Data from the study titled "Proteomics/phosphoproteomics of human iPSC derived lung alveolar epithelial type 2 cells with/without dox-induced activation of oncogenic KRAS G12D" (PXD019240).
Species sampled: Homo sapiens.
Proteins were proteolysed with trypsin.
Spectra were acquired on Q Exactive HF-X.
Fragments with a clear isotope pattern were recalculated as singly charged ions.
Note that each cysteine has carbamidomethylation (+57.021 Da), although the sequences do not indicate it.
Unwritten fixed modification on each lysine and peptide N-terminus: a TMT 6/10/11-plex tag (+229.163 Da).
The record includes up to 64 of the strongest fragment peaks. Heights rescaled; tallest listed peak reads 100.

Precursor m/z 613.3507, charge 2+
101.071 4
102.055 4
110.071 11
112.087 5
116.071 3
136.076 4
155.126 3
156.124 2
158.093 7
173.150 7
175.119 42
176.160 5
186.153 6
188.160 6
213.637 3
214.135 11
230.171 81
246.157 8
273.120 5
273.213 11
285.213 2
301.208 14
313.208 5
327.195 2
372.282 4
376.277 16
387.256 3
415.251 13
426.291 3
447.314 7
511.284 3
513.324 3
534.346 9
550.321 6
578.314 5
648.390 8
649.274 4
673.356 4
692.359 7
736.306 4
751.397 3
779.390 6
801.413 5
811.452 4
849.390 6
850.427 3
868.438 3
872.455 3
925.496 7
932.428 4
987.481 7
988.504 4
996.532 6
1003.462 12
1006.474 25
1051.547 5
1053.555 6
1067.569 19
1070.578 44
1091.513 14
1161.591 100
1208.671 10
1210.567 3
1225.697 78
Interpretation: ANYNSAK
How sure: very strong, 99%
Could also be: none in contention
Modifications: only the fixed ones | Formula: C48[13C]8H90N12[15N]2O16 | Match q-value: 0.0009 | Protein match: Laminin subunit alpha-1 (LAMA1, P25391) | Protein positions: 673-679 | Taxon: Homo sapiens | Precursor neutral mass: 1224.687 Da
Peak assignments: 376.277 y1, 447.314 y2, 534.346 y3, 648.390 y4, 811.452 y5, 925.496 y6, 301.208 b1, 415.251 b2, 578.314 b3, 692.359 b4, 779.390 b5, 850.427 b6, 273.213 a1, 387.256 a2, 550.321 a3, 751.397 a5, 1225.697 precursor, 136.076 Y immonium, 230.171 intact tag